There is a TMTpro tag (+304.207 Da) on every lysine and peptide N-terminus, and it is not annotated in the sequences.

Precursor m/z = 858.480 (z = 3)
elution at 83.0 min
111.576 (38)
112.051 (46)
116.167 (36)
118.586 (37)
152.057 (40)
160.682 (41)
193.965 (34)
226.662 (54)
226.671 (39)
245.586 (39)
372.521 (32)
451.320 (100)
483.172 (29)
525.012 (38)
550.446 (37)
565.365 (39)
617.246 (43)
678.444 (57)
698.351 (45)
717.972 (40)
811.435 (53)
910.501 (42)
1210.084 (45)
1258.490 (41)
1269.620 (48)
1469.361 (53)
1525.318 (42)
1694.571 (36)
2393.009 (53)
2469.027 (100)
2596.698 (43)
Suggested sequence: N[Deamidated]MFLVGEGDSVITQVLNK
Probability: 0.85
Also possible: anything else (prob. 0.15)
Calculated mass: 2572.4068 Da; Intensity explained: 24%; Source protein: PC4 and SFRS1-interacting protein (PSIP1, O75475); Position in protein: 425-442; Species: Homo sapiens; Precursor neutral mass: 2572.418 Da; Order not fixed by the main ion series: N1-F3, G6-V15
Peaks accounted for:
451.32 y1
565.37 y2
678.44 y3
698.35 b3
811.44 b4
910.50 b5

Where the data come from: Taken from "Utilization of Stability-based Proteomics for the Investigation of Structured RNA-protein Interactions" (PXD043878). Sample origin: Homo sapiens. Experimental condition: strain: LNCaP; material: nuclear lysate. For digestion, trypsin was used. Tandem mass spectra were obtained on Orbitrap Exploris 480 by means of HCD fragmentation.